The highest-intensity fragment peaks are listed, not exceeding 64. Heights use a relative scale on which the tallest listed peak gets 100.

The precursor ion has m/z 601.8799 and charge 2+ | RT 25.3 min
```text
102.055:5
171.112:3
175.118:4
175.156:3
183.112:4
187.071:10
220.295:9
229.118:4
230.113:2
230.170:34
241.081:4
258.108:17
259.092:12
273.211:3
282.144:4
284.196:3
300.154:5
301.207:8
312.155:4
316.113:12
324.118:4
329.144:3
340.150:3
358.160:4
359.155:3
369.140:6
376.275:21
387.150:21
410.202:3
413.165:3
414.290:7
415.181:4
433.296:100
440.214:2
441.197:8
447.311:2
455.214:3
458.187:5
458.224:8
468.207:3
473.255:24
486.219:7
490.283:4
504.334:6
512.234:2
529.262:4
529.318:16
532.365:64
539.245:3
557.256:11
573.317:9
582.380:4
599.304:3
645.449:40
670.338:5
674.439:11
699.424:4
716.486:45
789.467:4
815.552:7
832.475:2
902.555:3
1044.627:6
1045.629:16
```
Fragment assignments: 230.17 -> whole tag; 376.28 -> y1; 529.32 -> b3; 674.44 -> y4; 301.21 -> b1; 414.29 -> b2; 504.33 -> y2; 699.42 -> b5; 789.47 -> y5; 902.56 -> y6; 273.21 -> a1
Candidate: [+229.1629]-ALDAVQK[+229.1629]
Estimated probability: 0.45
Next best: [+229.1629]-AIDAVQK[+229.1629] (prob. 0.45)
Observed mass: 1201.745 Da

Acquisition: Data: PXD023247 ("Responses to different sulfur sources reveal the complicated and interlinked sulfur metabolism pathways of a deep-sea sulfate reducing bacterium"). The sample material stems from Oceanidesulfovibrio marinus. Sample conditions: run type: fraction series; strain: CS1; material: cells. The protease here was trypsin. Spectra were acquired by HCD fragmentation; the instrument was Q Exactive Plus.